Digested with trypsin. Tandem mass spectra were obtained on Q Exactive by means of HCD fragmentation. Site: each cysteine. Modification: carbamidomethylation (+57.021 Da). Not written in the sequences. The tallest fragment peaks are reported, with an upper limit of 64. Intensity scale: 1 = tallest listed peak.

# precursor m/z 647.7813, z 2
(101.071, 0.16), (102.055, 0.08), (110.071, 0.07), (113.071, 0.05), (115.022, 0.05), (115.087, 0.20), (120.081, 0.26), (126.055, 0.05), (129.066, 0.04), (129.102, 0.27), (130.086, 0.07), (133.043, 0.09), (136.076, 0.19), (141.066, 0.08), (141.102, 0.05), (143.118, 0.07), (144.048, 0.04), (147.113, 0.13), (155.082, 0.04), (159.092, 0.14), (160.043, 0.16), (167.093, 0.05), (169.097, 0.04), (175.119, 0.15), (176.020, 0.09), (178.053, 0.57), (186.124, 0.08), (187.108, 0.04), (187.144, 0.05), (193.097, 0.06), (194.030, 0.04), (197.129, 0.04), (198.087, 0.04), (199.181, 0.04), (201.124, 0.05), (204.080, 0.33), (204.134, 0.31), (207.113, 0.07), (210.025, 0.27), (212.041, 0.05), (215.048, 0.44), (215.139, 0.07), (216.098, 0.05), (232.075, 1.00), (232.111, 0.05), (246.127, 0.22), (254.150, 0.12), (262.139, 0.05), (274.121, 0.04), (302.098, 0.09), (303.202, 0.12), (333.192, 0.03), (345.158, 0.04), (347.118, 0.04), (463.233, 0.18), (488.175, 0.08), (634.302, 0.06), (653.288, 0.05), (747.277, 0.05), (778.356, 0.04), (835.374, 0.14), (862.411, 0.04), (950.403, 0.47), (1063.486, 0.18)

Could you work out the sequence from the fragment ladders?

The precursor, m/z 647.7813 with charge state 2+, has neutral mass 1293.548 Da.

Take water plus a proton (19.018) as the start and read the y series from the C-terminus:
y1 147.113: +128.095 = K
y2 204.134: +57.021 = G
y3 303.202: +99.068 = V
y4 463.233: +160.031 = C(+57.02)
y6 778.356: +315.123 = a gap consistent with E + W
y7 835.374: +57.018 = G
y8 950.403: +115.029 = possibly D
y9 1063.486: +113.083 = L/I
Delta (MH+ - last y): 231.07 = a gap consistent with A + C(+57.02)

Reading from the N-terminal end, the b series starts at a proton (1.007):
b2 232.075: +231.068 = a gap consistent with A + C(+57.02)
b3 345.158: +113.083 = L/I

Combined: [gap 231.068]L[gap 115.029]G[gap 315.123]CVGK. These steps give only the mass of each gap. L = Leu or Ile.

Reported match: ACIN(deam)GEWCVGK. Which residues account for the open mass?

231.068 = AC(cam) (calculated 231.068)
115.029 = N(deam) (calculated 115.027)
315.123 = EW (calculated 315.122)
Total: 1293.548 Da calculated, 1293.548 Da from the precursor.

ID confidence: secure, 99%
Marked peaks: 232.075 = b2; 950.403 = y8; 204.080 = a2; 204.134 = y2; 129.102 = y1-H2O; 463.233 = y4; 1063.486 = y9; 835.374 = y7; 159.092 = W immonium; 147.113 = y1; 303.202 = y3; 302.098 = int N(deam)GE; 133.043 = C(cam) immonium; 102.055 = E immonium; 488.175 = int N(deam)GEW; 186.124 = y2-H2O; 130.086 = y1-NH3; 345.158 = b3; 187.108 = y2-NH3; 778.356 = y6